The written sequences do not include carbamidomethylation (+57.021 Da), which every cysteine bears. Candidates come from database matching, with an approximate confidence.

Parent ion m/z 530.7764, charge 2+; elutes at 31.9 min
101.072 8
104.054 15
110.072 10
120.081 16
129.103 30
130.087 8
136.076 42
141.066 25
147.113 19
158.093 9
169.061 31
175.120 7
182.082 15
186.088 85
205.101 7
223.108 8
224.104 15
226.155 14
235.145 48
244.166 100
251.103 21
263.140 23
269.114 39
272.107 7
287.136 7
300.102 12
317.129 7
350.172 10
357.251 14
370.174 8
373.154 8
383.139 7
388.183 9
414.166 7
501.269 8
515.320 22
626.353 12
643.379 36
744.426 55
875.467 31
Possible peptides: {"ANMTQSALPK": "99%"}
Modifications: none
Calculated mass: 1059.5383 Da
Error: -0.0 ppm
From protein: Obg-like ATPase 1 (OLA1, Q9NTK5)
Position in protein: 285-294
Protein's organism: Homo sapiens
Neutral mass: 1059.538 Da
Residues whose order the peaks leave open: A1-N2, S6-A7
Peak identities:
147.113  y1
244.166  y2
357.251  y3
515.320  y5
643.379  y6
744.426  y7
875.467  y8
186.088  b2
317.129  b3
129.103  y1-H2O
130.087  y1-NH3
226.155  y2-H2O
626.353  y6-NH3
169.061  b2-NH3
300.102  b3-NH3
158.093  a2
287.136  internal-QSA
388.183  internal-TQSA
101.072  imm Q
104.054  imm M

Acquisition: Source organism: Homo sapiens. Conditions of this sample: material: bladder tissue; method: LC-MS/MS, Q Exactive HF. Fragmentation = HCD.